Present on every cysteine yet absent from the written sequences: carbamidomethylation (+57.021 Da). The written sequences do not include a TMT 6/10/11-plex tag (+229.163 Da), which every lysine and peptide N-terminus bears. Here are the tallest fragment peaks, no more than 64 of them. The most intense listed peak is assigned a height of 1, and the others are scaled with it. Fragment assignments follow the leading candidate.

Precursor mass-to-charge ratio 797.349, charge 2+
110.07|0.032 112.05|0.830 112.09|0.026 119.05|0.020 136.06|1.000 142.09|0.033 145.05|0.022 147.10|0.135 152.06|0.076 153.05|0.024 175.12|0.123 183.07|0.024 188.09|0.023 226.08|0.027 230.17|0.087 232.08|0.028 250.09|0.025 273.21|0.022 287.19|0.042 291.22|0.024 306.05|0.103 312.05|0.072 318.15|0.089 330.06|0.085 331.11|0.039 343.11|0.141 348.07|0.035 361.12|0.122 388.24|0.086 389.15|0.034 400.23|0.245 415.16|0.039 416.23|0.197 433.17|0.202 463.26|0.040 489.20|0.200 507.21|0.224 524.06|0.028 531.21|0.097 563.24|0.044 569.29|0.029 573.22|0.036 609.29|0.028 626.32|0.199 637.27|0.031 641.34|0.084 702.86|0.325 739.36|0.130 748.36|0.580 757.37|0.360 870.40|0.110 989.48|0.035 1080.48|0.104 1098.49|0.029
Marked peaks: 175.12 is y(1), 400.23 is y(4), 626.32 is y(6), 287.19 is b(1), 416.23 is b(2), 641.34 is b(4), 1080.48 is y(10)-H3PO4, 870.40 is b(6)-H3PO4, 388.24 is a(2), 748.36 is prec-H3PO4++, 112.09 is imm(R-NH3), 230.17 is intact tag
First choice: GEPQCS(+79.97)PEGPAR [almost certain, 99%]
Calculated mass: 1592.6857 Da; Backbone bonds with an ion: 6 of 11; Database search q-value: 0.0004; From protein: Potassium/sodium hyperpolarization-activated cyclic nucleotide-gated channel 2 (Hcn2, O88703); Location: 85-96; Observed mass: 1592.683 Da

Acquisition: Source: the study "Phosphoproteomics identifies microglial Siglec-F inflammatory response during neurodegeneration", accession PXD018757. Organism of origin: Mus musculus. Sample conditions: method: TMT labelled, phosphopeptide enrichment, LC-MS/MS. The proteins were cleaved with trypsin. Acquired with HCD fragmentation.